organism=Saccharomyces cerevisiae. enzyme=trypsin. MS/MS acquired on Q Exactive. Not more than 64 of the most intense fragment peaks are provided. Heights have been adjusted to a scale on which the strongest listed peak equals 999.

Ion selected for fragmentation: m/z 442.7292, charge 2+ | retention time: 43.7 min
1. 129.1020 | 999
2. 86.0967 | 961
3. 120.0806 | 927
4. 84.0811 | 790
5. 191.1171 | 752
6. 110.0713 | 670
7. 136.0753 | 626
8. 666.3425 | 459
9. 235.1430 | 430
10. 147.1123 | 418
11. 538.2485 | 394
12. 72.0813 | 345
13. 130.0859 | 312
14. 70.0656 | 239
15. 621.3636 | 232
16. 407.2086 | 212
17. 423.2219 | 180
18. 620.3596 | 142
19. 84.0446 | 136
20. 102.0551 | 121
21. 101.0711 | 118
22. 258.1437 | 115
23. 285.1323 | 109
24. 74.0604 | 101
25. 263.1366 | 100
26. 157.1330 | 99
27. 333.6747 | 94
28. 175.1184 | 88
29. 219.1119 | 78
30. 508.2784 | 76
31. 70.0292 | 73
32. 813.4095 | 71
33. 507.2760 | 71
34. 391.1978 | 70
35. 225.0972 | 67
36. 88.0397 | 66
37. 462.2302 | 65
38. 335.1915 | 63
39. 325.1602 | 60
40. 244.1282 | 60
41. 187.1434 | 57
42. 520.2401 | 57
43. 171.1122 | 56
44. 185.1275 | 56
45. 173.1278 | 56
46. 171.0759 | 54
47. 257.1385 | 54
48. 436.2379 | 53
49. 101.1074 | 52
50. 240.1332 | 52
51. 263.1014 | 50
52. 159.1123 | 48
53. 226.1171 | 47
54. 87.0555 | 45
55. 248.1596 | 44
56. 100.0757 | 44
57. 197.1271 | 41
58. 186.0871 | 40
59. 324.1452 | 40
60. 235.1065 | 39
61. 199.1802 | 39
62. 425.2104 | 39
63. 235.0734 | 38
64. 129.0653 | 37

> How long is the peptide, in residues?
Length: 7 residues.

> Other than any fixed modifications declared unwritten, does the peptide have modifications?
No, none to report.

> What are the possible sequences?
{"AFKDFEK": "firm"}

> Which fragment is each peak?
y1+: 147.1123
y3+: 423.2219
y4+: 538.2485
y5+: 666.3425
y5++: 333.6747
y6+: 813.4095
y6++: 407.2086
b2+: 219.1119
b4+: 462.2302
y1-H2O+: 129.1020
y1-NH3+: 130.0859
y2-H2O+: 258.1437
y4-H2O+: 520.2401
y5-NH3++: 325.1602
a2+: 191.1171
int FKD: 391.1978
imm. E-H2O: 84.0446
imm. K-NH3: 84.0811
imm. D: 88.0397
imm. K: 101.1074
imm. E: 102.0551
imm. F: 120.0806
Likely interfering peptide: YVIATSTK [z=2] - y2+ 248.1596, b2+ 263.1366, y3+ 335.1915, y4+ 436.2379, y5+ 507.2760, y6+ 620.3596